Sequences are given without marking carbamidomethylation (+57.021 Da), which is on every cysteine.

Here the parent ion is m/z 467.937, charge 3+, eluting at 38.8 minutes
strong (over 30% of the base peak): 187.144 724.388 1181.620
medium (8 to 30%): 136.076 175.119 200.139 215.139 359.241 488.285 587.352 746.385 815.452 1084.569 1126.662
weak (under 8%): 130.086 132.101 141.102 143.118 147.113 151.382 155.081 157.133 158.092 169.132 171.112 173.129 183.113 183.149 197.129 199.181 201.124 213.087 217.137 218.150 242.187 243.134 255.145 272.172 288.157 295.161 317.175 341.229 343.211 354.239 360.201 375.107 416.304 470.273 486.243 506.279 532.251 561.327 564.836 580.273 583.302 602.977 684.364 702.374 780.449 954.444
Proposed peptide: LKTETEIVELAR - almost certain, 99%
Mods: none; Explained intensity: 19%; Cleavages seen: 6 of 11; Source protein: pyridoxal 5'-phosphate synthase (glutamine hydrolyzing) (SNZ1, Q5AIA6); Species: Candida albicans
Ions assigned:
  175.119 y1
  359.241 y3
  488.285 y4
  587.352 y5
  242.187 b2
  702.374 b6
  815.452 b7
  158.092 y1-NH3
  341.229 y3-H2O
  470.273 y4-H2O
  684.364 b6-H2O

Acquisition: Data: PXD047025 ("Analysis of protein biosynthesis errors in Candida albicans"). This one is from Candida albicans. Sample conditions: strain: T0; genotype: wild type; material: cells; medium: YPD; time: exponential phase (OD 1.0-1.5). Proteins were subjected to digestion with trypsin. Measurements were performed with Q Exactive as the instrument.